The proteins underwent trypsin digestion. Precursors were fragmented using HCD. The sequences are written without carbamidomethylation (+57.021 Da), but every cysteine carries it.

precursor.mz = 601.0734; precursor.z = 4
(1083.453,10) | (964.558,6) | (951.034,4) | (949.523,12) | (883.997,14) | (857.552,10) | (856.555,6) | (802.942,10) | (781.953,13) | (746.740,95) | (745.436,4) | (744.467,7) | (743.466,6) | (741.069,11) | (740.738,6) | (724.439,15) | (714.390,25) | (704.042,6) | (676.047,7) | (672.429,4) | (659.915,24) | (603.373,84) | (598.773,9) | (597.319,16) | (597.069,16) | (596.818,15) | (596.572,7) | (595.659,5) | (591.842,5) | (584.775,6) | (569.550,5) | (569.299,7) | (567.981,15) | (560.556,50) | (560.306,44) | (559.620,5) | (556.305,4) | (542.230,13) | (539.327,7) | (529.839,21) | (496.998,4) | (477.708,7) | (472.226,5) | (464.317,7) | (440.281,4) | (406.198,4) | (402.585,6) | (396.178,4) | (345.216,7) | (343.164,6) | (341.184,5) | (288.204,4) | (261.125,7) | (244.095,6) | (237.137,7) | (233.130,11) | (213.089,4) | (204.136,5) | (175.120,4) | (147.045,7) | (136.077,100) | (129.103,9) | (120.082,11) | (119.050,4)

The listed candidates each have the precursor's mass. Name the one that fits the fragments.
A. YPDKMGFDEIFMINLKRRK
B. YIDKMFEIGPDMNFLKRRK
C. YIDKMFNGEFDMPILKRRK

A - YPDKMGFDEIFMINLKRRK. The b and y ion matches total 18 for A, 1 for B and 1 for C.

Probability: 99%
Peak identities:
  120.08 imm(F)
  129.10 y1-H2O
  136.08 imm(Y)
  213.09 internal-PD
  233.13 a2
  261.13 b2
  341.18 internal-PDK
  402.59 y9 3+
  440.28 y10 3+
  464.32 y7 2+
  472.23 internal-PDKM
  477.71 b8 2+
  529.84 y8 2+
  542.23 b9 2+
  560.31 y18 4+
  560.56 y18 4+ isotope
  596.57 precursor-H2O 4+
  596.82 precursor-NH3 4+
  597.07 precursor-NH3 4+ isotope
  597.32 precursor-NH3 4+ 2nd isotope
  598.77 b10 2+
  603.37 y9 2+
  659.92 y10 2+
  676.05 y16 3+
  714.39 y17 3+
  724.44 y11 2+
  746.74 y18 3+
  781.95 y12 2+
  884.00 y14 2+
  949.52 y15 2+
  1083.45 b9